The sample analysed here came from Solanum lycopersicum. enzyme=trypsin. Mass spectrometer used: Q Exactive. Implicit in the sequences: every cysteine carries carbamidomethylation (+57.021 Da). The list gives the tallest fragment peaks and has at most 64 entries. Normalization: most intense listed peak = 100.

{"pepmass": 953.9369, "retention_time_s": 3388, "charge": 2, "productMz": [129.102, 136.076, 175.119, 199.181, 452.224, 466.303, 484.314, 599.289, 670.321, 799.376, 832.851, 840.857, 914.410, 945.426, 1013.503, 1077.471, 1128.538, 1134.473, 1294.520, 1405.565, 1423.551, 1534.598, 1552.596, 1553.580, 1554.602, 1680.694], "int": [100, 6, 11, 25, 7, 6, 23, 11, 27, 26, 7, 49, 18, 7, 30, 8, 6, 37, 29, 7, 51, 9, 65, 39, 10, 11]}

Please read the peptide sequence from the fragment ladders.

The precursor's neutral mass is 1905.859 Da, given m/z 953.9369 and charge 2+.

y series, read from the C-terminus, starting from water plus a proton (19.018):
y1 175.119: +156.101 = R
y3 452.224: +277.105 = a gap that could be N + Y
y4 599.289: +147.065 = F
y5 670.321: +71.032 = A
y6 799.376: +129.055 = E
y7 914.410: +115.034 = D
y8 1077.471: +163.061 = Y
y9 1134.473: +57.002 = G
y10 1294.520: +160.047 = C(+57.02)
y11 1423.551: +129.031 = E
y12 1552.596: +129.045 = E
y13 1680.694: +128.098 = K
The whole peptide (MH+) lies 226.17 above the last y ion, matching maybe L/I + L/I

What the steps support is <226.17>KEECGYDEAF<277.105>R; they leave the rest open.

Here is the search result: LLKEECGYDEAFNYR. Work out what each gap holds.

- LL: calculated 226.168, observed 226.17
- NY: calculated 277.106, observed 277.105
Calculated mass 1905.857 Da; observed 1905.859 Da.

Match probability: 99%
Peaks accounted for: 175.119 y1, 452.224 y3, 599.289 y4, 670.321 y5, 799.376 y6, 914.410 y7, 1077.471 y8, 1134.473 y9, 1294.520 y10, 1423.551 y11, 1552.596 y12, 1680.694 y13, 840.857 y13 2+, 484.314 b4, 1405.565 y11-H2O, 1534.598 y12-H2O, 466.303 b4-H2O, 199.181 a2, 945.426 prec-NH3 2+, 136.076 imm Y